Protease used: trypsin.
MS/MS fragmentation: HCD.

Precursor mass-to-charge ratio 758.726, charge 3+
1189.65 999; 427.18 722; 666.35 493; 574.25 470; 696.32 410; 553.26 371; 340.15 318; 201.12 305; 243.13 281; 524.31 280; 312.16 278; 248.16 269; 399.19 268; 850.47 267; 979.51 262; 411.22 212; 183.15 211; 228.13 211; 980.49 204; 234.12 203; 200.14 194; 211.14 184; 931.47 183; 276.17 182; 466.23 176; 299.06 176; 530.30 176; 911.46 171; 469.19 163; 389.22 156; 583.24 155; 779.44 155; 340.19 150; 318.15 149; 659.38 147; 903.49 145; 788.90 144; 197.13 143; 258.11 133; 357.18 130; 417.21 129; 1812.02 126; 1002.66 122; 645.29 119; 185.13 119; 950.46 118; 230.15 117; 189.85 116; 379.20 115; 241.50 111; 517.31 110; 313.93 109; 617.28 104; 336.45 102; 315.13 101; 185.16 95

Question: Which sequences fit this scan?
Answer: [-17.0265]-QDLENINFKPIEAIISSMTK (confident, 99%)

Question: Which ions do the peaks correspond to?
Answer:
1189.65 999 y11; 427.18 722 ?; 666.35 493 y6; 574.25 470 ?; 696.32 410 b6; 553.26 371 y5; 340.15 318 b3; 201.12 305 int(IS); 243.13 281 int(LE); 524.31 280 int(PIEAI); 312.16 278 a3; 248.16 269 y2; 399.19 268 ?; 850.47 267 y8; 979.51 262 y9; 411.22 212 int(PIEA); 183.15 211 int(PI-CO); 228.13 211 int(NI); 980.49 204 ?; 234.12 203 ?; 200.14 194 int(NI-CO); 211.14 184 int(PI); 931.47 183 ?; 276.17 182 int(FK); 466.23 176 y4; 299.06 176 ?; 530.30 176 ?; 911.46 171 ?; 469.19 163 b4; 389.22 156 ?; 583.24 155 b5; 779.44 155 y7; 340.19 150 int(PIE); 318.15 149 ?; 659.38 147 y12++; 903.49 145 y16++; 788.90 144 ?; 197.13 143 ?; 258.11 133 ?; 357.18 130 int(LEN); 417.21 129 ?; 1812.02 126 ?; 1002.66 122 ?; 645.29 119 ?; 185.13 119 int(AI); 950.46 118 ?; 230.15 117 y2-H2O; 189.85 116 ?; 379.20 115 y3; 241.50 111 ?; 517.31 110 ?; 313.93 109 ?; 617.28 104 ?; 336.45 102 ?; 315.13 101 ?; 185.16 95 ?

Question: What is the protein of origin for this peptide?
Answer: Signal recognition particle protein (ffh, Q8KD87), residues 362 to 381.